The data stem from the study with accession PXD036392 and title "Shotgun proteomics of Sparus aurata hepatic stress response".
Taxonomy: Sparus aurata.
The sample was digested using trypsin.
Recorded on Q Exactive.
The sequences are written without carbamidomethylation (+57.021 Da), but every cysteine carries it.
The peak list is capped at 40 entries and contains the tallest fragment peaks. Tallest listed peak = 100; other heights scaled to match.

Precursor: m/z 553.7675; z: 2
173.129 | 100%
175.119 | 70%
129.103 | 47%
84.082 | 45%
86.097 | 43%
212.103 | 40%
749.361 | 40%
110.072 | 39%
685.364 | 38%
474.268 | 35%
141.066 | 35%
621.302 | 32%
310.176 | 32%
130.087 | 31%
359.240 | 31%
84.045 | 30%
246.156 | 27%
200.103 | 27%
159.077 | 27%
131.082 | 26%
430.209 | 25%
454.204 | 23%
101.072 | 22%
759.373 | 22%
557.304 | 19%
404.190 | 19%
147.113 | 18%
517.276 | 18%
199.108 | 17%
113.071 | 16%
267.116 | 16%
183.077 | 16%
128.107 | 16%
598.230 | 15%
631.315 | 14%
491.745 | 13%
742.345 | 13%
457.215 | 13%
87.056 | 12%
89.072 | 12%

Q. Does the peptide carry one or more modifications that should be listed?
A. Yes: oxidation on M6.

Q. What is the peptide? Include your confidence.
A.
1. GTAQQM[+15.9949]DLAR (0.99)

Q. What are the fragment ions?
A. 175.119: y1 | 246.156: y2 | 359.240: y3 | 474.268: y4 | 621.302: y5 | 749.361: y6 | 159.077: b2 | 557.304: y5-CH4SO | 685.364: y6-CH4SO | 430.209: y7-H2O++ | 141.066: b2-H2O | 212.103: b3-H2O | 131.082: a2 | 84.045: Q-NH3 immonium | 86.097: L/I immonium | 101.072: Q immonium

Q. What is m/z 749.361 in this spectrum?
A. The annotation at m/z 749.361 is y6, which stands for the last 6 residues (QMDLAR), charge 1+.

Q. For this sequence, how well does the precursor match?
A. theoretical_mz=553.7666; error=+1.7 ppm.

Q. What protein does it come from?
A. Far upstream element-binding protein 3-like (LOC115581238, A0A671TP45), residues 411 to 420.

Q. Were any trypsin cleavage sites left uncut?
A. No site was missed.